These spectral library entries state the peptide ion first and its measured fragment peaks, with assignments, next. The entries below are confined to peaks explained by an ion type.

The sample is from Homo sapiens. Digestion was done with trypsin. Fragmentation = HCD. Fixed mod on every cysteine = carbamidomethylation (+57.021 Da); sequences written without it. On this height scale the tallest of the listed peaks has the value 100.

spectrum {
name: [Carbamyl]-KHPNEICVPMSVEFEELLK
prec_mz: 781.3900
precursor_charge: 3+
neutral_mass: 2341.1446
 mass/charge            I          Ion
--------------------------------------
     120.081           38   F immonium
     129.102           75       y1-H2O
     130.086           17       y1-NH3
     133.043           27 C(cam) immonium
     147.113           35           y1
     199.180           15 internal LL-CO
     201.106           50 internal PM-CO
     215.139           17 internal EI-CO
     227.176           14  internal LL
     229.101           37  internal PM
     243.134           14  internal EI
     260.197           23           y2
     277.118           14  internal EF
     298.122           29 internal PMS-H2O
     316.132           32 internal PMS
     341.145           25 internal PNE
     373.281           20           y3
     406.160           22 internal EFE
     454.229           23 internal PNEI
     461.714           26        b7^2+
     502.323           27           y4
     535.203           16 internal EFEE
     544.243           16 internal PMSVE
     614.260           17 internal PNEIC
     631.366           22           y5
     649.303           22           b5
     661.339           22       y11^2+
     762.389           28           b6
     778.435           38           y6
     905.394           15       b7-NH3
     907.477           56           y7
     922.420           42           b7
     993.491           15           a8
    1004.461           18       b8-NH3
    1006.544           26           y8
    1021.488           46           b8
    1093.578           81           y9
    1224.618           34          y10
    1321.671          100          y11
}
Certainty: confident, 98%

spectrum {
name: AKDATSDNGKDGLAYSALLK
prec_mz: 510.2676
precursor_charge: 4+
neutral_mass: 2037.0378
 mass/charge            I          Ion
--------------------------------------
     129.103           58       y1-H2O
     130.087           10       y1-NH3
     131.082            6 internal SA-CO
     136.076          100   Y immonium
     147.113           18           y1
     159.077           10  internal SA
     185.129            5  internal LA
     186.124            3  internal GK
     200.140           13           b2
     207.114           13 internal AY-CO
     223.109            5 internal YS-CO
     233.093            5 internal YS-H2O
     235.107            4  internal AY
     242.187            5       y2-H2O
     244.130            5        b5^2+
     251.103            3  internal YS
     260.197           29           y2
     272.161           30 internal SAL
     286.141            7 internal DGL
     297.157            5       b3-H2O
     304.131           11 internal AYS-H2O
     315.167            9           b3
     322.140            6 internal AYS
     347.712            6        y6^2+
     373.282           17           y3
     385.245            8 internal SALL
     386.204            7           b4
     435.225            5 internal LAYS
     444.319           26           y4
     469.247            6       b5-H2O
     487.254            5           b5
     531.352           79           y5
     552.255            4       b11^2+
     580.763            7       b12^2+
     637.304            5       b13^2+
     663.820            4   b14-H2O^2+
     672.826            5       b14^2+
     676.406            5       y6-H2O
     689.312            7           b7
     694.415           40           y6
     765.451           15           y7
     860.378            6           b9
     988.470            4          b10
    1050.579            4          y10
}
Certainty: confident, 99%